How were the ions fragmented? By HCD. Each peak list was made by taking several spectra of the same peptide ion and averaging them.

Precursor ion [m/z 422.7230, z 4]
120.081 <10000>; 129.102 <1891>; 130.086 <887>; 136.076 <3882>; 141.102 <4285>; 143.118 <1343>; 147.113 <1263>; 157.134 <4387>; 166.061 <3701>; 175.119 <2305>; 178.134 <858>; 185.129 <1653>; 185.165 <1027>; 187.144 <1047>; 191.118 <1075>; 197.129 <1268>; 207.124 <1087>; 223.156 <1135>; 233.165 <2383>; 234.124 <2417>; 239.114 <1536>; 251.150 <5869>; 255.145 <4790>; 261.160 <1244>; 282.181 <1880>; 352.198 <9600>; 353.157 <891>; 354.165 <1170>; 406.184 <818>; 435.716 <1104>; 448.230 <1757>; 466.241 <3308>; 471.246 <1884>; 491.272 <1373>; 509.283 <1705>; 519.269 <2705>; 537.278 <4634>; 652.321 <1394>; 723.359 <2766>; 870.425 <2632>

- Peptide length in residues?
  16 residues long.

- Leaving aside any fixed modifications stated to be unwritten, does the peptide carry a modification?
  Nope.

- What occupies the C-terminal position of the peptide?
  Valine (V)

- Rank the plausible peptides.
  IHTGGAPALFAYHPHV
Confidence: firm, 99%

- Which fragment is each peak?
  imm(F) 120.08
b(3) 352.20
b(2) 251.15
y(2) 255.15
b(6) 537.28
internal AL-28 157.13
imm(Y) 136.08
b(5) 466.24
y(6) 723.36
b(6)-18 519.27
y(7) 870.43
internal LF-28 233.17
y(4)-18 471.25
internal PAL 282.18
b(5)-18 448.23
a(6) 509.28
internal AL 185.13
internal HT 239.11
y(5) 652.32
internal LF 261.16
a(2) 223.16
y(7)^2 435.72
internal HTGG 353.16

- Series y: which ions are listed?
  y2, y5, y6 and y7.

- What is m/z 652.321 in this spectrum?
  m/z 652.321 is identified as y(5), representing the last 5 residues (YHPHV), charge 1+.

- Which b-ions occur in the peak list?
  b2, b3, b5 and b6.

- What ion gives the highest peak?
  Identity of m/z 120.081: imm(F) - the immonium ion of phenylalanine.